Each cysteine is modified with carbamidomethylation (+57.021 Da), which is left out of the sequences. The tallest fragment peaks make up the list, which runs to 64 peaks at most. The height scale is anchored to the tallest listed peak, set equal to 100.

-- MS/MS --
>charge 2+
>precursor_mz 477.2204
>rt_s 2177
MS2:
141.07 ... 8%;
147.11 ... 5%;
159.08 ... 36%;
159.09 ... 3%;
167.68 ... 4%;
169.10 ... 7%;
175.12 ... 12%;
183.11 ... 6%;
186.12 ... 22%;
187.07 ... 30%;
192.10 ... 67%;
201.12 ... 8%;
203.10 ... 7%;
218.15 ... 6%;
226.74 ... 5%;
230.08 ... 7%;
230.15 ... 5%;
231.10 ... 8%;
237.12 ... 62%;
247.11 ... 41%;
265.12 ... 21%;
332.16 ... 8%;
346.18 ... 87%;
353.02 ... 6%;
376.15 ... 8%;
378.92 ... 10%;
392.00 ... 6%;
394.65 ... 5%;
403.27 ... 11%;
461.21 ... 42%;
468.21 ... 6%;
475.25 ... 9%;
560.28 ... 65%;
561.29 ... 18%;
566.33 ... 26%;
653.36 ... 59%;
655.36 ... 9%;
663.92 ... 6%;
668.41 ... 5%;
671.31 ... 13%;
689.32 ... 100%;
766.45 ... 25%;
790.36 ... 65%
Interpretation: YTEVDGNR 99%
Molecular formula: C39H60N12O16
Calculated monoisotopic mass: 952.4250 Da
Error: +1.3 ppm
Protein match: Adenylate kinase (adk, P61115)
Residues: 190-197
Protein's organism: Bdellovibrio bacteriovorus
Residues whose order the peaks leave open: G6-N7
Matched peaks: y1 = 175.12 | internal TE-CO = 203.10 | internal TE = 231.10 | a2 = 237.12 | b2-H2O = 247.11 | b2 = 265.12 | y3 = 346.18 | b3-H2O = 376.15 | y4 = 461.21 | parent-H2O(2+) = 468.21 | y5 = 560.28 | y6-H2O = 671.31 | y6 = 689.32 | y7 = 790.36

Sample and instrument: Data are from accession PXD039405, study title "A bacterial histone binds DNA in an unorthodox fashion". The sample: organism: Bdellovibrio bacteriovorus; material: cells; extract: whole cell extract; method: Q Exactive, HCD, 120 min gradient. The proteins were cleaved with trypsin. The experiment used HCD for fragmentation.